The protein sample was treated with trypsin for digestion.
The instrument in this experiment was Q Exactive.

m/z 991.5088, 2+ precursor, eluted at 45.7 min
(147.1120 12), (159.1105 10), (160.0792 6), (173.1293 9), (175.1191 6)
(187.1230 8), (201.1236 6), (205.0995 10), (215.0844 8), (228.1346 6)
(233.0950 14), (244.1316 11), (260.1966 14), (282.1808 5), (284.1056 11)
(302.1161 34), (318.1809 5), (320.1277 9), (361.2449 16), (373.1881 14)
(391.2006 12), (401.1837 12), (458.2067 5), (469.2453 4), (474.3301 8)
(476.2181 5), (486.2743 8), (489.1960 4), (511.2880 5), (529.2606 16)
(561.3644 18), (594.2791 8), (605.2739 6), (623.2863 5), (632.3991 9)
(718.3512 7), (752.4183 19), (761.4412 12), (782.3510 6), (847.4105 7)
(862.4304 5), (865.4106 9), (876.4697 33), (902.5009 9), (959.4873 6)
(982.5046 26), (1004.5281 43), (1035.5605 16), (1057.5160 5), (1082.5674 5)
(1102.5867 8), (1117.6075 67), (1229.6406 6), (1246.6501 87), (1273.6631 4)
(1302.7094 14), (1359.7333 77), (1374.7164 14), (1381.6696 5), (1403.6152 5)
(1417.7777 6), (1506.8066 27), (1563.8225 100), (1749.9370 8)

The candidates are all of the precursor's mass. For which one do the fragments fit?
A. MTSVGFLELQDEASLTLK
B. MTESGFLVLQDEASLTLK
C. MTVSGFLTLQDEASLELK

A, i.e. MTSVGFLELQDEASLTLK. Matched ions (b and y): 20 for A, 13 for B and 10 for C.

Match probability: 0.99
Fragment matches:
m/z 147.1120: y1
m/z 260.1966: y2
m/z 361.2449: y3
m/z 474.3301: y4
m/z 561.3644: y5
m/z 632.3991: y6
m/z 761.4412: y7
m/z 876.4697: y8
m/z 1004.5281: y9
m/z 1117.6075: y10
m/z 1246.6501: y11
m/z 1359.7333: y12
m/z 1506.8066: y13
m/z 1563.8225: y14
m/z 1749.9370: y16
m/z 233.0950: b2
m/z 320.1277: b3
m/z 476.2181: b5
m/z 623.2863: b6
m/z 865.4106: b8
m/z 1229.6406: y11-NH3
m/z 215.0844: b2-H2O
m/z 302.1161: b3-H2O
m/z 401.1837: b4-H2O
m/z 458.2067: b5-H2O
m/z 605.2739: b6-H2O
m/z 718.3512: b7-H2O
m/z 847.4105: b8-H2O
m/z 205.0995: a2
m/z 982.5046: p-H2O++
m/z 173.1293: int(SL-CO)
m/z 201.1236: int(SL)
m/z 244.1316: int(SVG)
m/z 318.1809: int(GFL)
m/z 391.2006: int(SVGF)